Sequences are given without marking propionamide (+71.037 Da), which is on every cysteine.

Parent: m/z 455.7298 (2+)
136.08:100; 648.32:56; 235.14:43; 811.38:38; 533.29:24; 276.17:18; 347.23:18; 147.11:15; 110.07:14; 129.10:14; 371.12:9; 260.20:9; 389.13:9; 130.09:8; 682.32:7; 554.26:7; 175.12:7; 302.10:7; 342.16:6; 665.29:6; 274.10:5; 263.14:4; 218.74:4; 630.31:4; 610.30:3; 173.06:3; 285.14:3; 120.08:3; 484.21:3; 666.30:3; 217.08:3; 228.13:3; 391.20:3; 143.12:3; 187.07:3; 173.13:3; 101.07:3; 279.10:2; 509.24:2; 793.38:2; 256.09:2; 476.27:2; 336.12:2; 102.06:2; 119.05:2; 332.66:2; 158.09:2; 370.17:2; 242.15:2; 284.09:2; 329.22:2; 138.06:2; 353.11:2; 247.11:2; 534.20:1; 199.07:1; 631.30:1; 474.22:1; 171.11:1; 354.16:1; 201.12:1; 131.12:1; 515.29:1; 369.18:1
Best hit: VYDGESLK
Confidence: very strong, 99%
Modified residues: none
Monoisotopic mass: 909.4444 Da
Precursor error: +0.8 ppm
Share of listed intensity explained: 74%
Residues the ladder does not order: none
Peak labels:
m/z 102.06: immonium E
m/z 129.10: y1-H2O
m/z 130.09: y1-NH3
m/z 136.08: immonium Y
m/z 147.11: y1
m/z 173.06: internal DG
m/z 173.13: internal SL-CO
m/z 187.07: internal GE
m/z 199.07: internal ES-H2O
m/z 201.12: internal SL
m/z 217.08: internal ES
m/z 235.14: a2
m/z 256.09: internal GES-H2O
m/z 260.20: y2
m/z 263.14: b2
m/z 274.10: internal GES
m/z 279.10: internal YD
m/z 284.09: internal DGE-H2O
m/z 302.10: internal DGE
m/z 329.22: y3-H2O
m/z 336.12: internal YDG
m/z 347.23: y3
m/z 389.13: internal DGES
m/z 476.27: y4
m/z 515.29: y5-H2O
m/z 533.29: y5
m/z 630.31: y6-H2O
m/z 648.32: y6
m/z 793.38: y7-H2O
m/z 811.38: y7

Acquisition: Digestion was done with trypsin. Measured on Q Exactive.